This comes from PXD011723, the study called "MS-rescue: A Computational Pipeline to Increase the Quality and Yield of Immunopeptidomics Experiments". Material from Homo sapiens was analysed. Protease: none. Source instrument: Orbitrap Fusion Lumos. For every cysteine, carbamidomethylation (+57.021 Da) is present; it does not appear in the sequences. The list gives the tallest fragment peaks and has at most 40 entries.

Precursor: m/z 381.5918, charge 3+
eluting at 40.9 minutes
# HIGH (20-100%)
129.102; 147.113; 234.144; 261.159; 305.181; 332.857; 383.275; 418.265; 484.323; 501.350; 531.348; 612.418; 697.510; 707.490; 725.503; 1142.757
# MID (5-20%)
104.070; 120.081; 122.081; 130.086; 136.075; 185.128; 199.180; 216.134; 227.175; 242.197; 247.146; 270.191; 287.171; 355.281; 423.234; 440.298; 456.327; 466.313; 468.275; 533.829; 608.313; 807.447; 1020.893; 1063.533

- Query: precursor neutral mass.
  By the relation M = (m/z − 1.00728) × 3, M is 1141.754 Da.

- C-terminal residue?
  Lysine (K).

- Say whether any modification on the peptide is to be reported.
  Nope.

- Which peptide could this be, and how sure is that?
  RLLTKLLASK - firm, 99%

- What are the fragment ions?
  - 147.113: y1
- 234.144: y2
- 305.181: y3
- 418.265: y4
- 531.348: y5
- 270.191: b2
- 383.275: b3
- 484.323: b4
- 612.418: b5
- 725.503: b6
- 129.102: y1-H2O
- 130.086: y1-NH3
- 216.134: y2-H2O
- 287.171: y3-H2O
- 466.313: b4-H2O
- 707.490: b6-H2O
- 242.197: a2
- 355.281: a3
- 456.327: a4
- 697.510: a6
- 1142.757: parent
- 185.128: int. LA
- 199.180: int. LL-CO
- 227.175: int. LL

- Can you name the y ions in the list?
  y1, y2, y3, y4 and y5.

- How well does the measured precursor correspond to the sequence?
  Expected m/z 381.5922; deviation -1.0 ppm.

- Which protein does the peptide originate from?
  Protein fem-1 homolog C (FEM1C, Q96JP0), residues 17 to 26.

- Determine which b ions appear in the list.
  b2, b3, b4, b5 and b6.